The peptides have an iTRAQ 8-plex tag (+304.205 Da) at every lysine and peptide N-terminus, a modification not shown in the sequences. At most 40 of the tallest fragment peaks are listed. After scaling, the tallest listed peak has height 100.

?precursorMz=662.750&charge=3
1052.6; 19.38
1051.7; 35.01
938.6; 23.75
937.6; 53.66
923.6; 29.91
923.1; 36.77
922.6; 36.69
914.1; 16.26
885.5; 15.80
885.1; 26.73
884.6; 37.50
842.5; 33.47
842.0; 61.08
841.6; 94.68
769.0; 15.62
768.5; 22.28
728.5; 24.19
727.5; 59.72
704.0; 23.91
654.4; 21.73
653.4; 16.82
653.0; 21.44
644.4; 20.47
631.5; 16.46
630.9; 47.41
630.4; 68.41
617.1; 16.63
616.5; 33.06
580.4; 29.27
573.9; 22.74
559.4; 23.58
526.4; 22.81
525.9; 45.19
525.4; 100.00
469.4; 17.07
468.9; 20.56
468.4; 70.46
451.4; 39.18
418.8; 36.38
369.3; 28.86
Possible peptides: {"KVVNPLFEK": "99%"}
Modified residues: only the fixed ones; Monoisotopic mass: 1985.2442 Da; Share of listed intensity explained: 47%; Cleavages seen: 8 of 8; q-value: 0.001; Stretches of unproven order: none
Peak identities: {"451.4": "y1 +K", "580.4": "y2 +E", "727.5": "y3 +F", "937.6": "y5 +PL", "1051.7": "y6 +N", "369.3": "b1^2 +K", "418.8": "b2^2 +V", "468.4": "b3^2 +V", "525.4": "b4^2 +N", "573.9": "b5^2 +P", "630.4": "b6^2 +L", "704.0": "b7^2 +F", "768.5": "b8^2 +E", "728.5": "y3 M+1", "938.6": "y5 M+1", "1052.6": "y6 M+1"}

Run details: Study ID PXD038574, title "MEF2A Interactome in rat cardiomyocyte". The sample derives from Rattus norvegicus. Conditions of this sample: strain: Sprague Dawley; material: primary neonatal cardiomyocytes; treatment: anti-Flag immunoprecipitation; medium: DMEM/F12 with 10% fetal bovine serum; mixed conditions: 3 Flag-MEF2A transfected and 3 non-transfected control IPs. The proteins underwent trypsin digestion. Recorded with CID fragmentation (instrument: Orbitrap Fusion). The fragment scans are low resolution (about ±0.5 m/z).